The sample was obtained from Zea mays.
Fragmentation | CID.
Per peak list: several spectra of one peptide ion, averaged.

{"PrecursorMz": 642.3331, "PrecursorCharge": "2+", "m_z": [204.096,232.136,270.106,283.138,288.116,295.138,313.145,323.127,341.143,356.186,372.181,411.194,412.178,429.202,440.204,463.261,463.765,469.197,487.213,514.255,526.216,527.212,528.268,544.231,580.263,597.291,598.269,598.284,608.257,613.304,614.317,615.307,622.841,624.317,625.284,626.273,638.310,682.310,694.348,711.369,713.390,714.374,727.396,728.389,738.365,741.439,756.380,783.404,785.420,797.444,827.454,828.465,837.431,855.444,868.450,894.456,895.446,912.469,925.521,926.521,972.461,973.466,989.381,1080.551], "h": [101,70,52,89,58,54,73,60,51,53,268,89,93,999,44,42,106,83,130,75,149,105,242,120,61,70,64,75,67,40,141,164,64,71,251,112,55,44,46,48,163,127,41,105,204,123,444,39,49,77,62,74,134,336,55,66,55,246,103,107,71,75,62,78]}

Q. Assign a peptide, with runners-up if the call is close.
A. EGTAQGVLVGPAGQ (99%)

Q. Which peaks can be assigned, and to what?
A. y2 (204.096); b3-H2O (270.106); int(GPAG) (283.138); b3 (288.116); b4-H2O (341.143); int(AQGV) (356.186); y4 (372.181); y5-NH3 (412.178); y5 (429.202); b5-H2O (469.197); b5 (487.213); b6-H2O (526.216); b6-NH3 (527.212); y6 (528.268); b6 (544.231); y7-NH3 (624.317); b7-H2O (625.284); b7-NH3 (626.273); a8 (728.389); b8-H2O (738.365); b8 (756.380); y9 (797.444); a9 (827.454); b9-H2O (837.431); b9 (855.444); b10-H2O (894.456); b10-NH3 (895.446); b10 (912.469); y10 (925.521); y10 isotope (926.521); b12 (1080.551)

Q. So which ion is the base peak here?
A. m/z 429.202 is identified as y5, representing the last 5 residues (GPAGQ), charge 1+.

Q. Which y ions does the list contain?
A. y2, y4, y5, y6, y9 and y10.

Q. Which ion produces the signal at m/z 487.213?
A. mz=487.213; ion=b5; description=the first 5 residues (EGTAQ), charge 1+

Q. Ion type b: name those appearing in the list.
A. b3, b5, b6, b8, b9, b10 and b12.